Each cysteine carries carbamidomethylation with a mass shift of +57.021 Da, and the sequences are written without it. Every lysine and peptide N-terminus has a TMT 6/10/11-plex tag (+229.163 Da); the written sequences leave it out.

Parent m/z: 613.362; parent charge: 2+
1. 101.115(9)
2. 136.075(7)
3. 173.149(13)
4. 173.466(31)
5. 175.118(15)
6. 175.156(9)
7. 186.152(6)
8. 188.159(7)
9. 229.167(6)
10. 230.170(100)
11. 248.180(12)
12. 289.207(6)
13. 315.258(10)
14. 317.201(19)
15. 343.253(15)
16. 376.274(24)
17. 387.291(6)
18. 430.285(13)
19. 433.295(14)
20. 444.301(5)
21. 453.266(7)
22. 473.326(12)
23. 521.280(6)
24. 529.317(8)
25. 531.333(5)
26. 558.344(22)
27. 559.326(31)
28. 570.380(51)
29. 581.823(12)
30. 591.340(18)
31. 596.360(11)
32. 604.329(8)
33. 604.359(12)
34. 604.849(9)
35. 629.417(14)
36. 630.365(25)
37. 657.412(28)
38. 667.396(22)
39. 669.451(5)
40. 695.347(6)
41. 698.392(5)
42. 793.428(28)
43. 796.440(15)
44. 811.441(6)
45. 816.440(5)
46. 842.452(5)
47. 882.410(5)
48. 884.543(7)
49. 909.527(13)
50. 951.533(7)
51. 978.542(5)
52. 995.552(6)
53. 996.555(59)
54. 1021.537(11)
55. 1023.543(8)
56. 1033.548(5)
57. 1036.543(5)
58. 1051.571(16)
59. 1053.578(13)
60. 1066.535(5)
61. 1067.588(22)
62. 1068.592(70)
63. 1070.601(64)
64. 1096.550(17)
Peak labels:
m/z 376.27: y1
m/z 596.36: y3
m/z 667.40: y4
m/z 796.44: y5
m/z 343.25: b1
m/z 430.29: b2
m/z 559.33: b3
m/z 630.37: b4
m/z 315.26: a1
m/z 531.33: a3
m/z 604.36: precursor-H2O²⁺
m/z 604.85: precursor-NH3²⁺
m/z 136.08: immonium Y
m/z 230.17: tag ion
Matches: {"LSEAGYK": "75%", "LSEAYGK": "10%"}
Likely interfering peptide: LTNVPPK, 2+, precursor 613.90. Ions: b2 444.30, y2 473.33, b3 558.34, y3 570.38, b4 657.41, y4 669.45, y6 884.54

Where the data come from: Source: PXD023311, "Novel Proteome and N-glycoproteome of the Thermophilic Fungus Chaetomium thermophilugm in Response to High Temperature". Organism of origin: Thermochaetoides thermophila. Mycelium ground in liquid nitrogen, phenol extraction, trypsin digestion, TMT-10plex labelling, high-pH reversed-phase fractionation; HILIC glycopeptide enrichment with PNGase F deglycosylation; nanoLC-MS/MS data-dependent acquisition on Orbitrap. Sample details: strain: CGMCC 3.17990; material: mycelium; medium: CCM medium; time: 3 days growth; temperature: 30, 50 and 55 °C mixed in one TMT set; fraction: 4. Proteolysis was carried out with trypsin. Fragmentation by HCD; spectra measured on Q Exactive Plus.